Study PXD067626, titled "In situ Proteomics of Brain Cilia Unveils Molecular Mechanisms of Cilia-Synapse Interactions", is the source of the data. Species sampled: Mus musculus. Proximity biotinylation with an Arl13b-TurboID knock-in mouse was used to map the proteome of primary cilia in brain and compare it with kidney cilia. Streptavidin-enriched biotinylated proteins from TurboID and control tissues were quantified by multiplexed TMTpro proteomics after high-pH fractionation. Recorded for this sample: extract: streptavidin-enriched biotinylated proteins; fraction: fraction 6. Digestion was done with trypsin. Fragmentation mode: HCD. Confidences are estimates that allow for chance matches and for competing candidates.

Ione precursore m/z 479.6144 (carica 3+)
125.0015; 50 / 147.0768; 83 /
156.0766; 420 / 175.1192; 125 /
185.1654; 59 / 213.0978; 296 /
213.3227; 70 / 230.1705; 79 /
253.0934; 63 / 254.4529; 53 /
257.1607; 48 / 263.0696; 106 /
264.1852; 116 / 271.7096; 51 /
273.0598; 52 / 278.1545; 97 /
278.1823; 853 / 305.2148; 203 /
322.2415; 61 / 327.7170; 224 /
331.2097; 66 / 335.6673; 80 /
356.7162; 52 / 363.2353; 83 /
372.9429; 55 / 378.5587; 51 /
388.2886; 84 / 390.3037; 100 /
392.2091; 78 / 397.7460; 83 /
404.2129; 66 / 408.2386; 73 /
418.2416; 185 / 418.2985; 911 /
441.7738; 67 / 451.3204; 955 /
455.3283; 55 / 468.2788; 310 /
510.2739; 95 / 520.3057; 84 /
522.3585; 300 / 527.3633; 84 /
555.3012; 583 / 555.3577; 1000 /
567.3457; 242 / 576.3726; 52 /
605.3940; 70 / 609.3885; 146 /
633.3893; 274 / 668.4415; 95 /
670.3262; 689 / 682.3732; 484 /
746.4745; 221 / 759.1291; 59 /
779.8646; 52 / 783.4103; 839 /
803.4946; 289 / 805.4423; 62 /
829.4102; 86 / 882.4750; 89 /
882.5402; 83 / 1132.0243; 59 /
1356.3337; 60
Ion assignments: 175.1192 = y1; 253.0934 = internal DH; 257.1607 = y2-NH3; 278.1545 = y5++; 278.1823 = b2++; 305.2148 = intact tag; 327.7170 = b3++; 331.2097 = y3; 335.6673 = y6++; 390.3037 = a1; 392.2091 = y7++; 418.2416 = y4; 418.2985 = b1; 441.7738 = b5++; 510.2739 = y9++; 527.3633 = a2; 555.3012 = y5; 555.3577 = b2; 670.3262 = y6; 783.4103 = y7; 882.4750 = y8; 882.5402 = b5
Proposed peptides:
- (tmtpro)-IHVIDHSGVR [0.99]
PTMs: a TMTpro tag on the N-terminus | Calculated mass: 1435.8220 Da | Precursor error: -0.5 ppm | Matched intensity: 52% | Backbone bonds with an ion: 8 of 9 | Organism: Mus musculus | Measured neutral mass: 1435.821 Da | Order not shown by the fragments: G8-V9